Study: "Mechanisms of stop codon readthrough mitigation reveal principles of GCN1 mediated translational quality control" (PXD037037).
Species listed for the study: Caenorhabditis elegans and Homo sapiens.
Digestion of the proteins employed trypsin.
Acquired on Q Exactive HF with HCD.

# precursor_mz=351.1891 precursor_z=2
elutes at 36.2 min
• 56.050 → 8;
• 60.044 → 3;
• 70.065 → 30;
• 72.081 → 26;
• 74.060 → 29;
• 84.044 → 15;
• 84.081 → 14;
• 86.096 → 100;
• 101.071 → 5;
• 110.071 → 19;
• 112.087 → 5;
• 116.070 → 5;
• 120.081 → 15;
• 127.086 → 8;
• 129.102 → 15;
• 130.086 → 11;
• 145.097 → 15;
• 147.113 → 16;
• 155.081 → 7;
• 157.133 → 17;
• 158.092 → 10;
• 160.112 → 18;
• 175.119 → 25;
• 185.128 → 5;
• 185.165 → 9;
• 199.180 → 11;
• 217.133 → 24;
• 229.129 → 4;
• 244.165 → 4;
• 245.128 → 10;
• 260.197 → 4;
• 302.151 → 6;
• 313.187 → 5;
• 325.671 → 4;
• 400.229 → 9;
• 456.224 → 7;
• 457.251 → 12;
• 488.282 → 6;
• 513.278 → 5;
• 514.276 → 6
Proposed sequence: PGFPGAR (fairly high)
Modifications: none
Precursor error: -2.9 ppm
Explained intensity: 23%
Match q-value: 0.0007
Neutral mass: 700.364 Da
Peptide ends: one end was not made by the enzyme
Order taken from the database: P1-G2, P4-G5
Fragment matches:
imm P: 70.065
imm R-NH3: 112.087
imm F: 120.081
a2: 127.086
b2: 155.081
y1-NH3: 158.092
y1: 175.119
y2-NH3: 229.129
b3: 302.151
y4: 400.229
b5: 456.224